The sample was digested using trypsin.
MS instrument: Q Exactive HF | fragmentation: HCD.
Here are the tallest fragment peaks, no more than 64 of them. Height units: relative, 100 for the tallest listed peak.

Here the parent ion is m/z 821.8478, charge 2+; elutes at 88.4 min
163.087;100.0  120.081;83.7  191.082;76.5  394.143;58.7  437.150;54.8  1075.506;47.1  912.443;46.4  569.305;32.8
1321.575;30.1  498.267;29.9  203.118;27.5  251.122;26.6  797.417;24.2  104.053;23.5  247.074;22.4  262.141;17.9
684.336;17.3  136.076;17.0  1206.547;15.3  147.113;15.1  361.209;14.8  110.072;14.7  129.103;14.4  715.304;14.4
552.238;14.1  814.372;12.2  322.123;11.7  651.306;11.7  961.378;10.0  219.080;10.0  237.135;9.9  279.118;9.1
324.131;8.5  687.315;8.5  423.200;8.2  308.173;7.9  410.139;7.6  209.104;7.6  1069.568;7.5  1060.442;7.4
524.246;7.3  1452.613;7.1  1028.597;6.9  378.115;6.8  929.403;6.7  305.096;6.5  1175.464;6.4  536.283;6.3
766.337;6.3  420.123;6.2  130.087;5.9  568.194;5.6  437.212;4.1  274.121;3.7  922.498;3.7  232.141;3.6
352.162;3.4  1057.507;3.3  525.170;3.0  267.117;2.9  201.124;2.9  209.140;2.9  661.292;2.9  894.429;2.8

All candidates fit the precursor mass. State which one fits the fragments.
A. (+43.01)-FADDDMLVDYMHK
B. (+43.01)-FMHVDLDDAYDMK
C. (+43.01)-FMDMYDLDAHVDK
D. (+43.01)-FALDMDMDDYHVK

Best fit: C
Match counts for b and y ions: 3 for A, 6 for B, 17 for C and 3 for D.

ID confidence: probable
Fragment matches:
m/z 104.053: M immonium
m/z 110.072: H immonium
m/z 120.081: F immonium
m/z 129.103: y1-H2O
m/z 130.087: y1-NH3
m/z 136.076: Y immonium
m/z 147.113: y1
m/z 163.087: a1
m/z 191.082: b1
m/z 209.104: int. AH
m/z 209.140: int. HV-CO
m/z 219.080: int. MD-CO
m/z 237.135: int. HV
m/z 247.074: int. MD
m/z 262.141: y2
m/z 308.173: int. AHV
m/z 322.123: b2
m/z 324.131: int. DAH
m/z 352.162: int. HVD
m/z 361.209: y3
m/z 378.115: int. MDM
m/z 410.139: int. DMY
m/z 423.200: int. DAHV
m/z 437.150: b3
m/z 437.212: int. LDAH
m/z 498.267: y4
m/z 568.194: b4
m/z 569.305: y5
m/z 661.292: y11++
m/z 684.336: y6
m/z 797.417: y7
m/z 894.429: y8-H2O
m/z 912.443: y8
m/z 1075.506: y9
m/z 1206.547: y10
m/z 1321.575: y11
m/z 1452.613: y12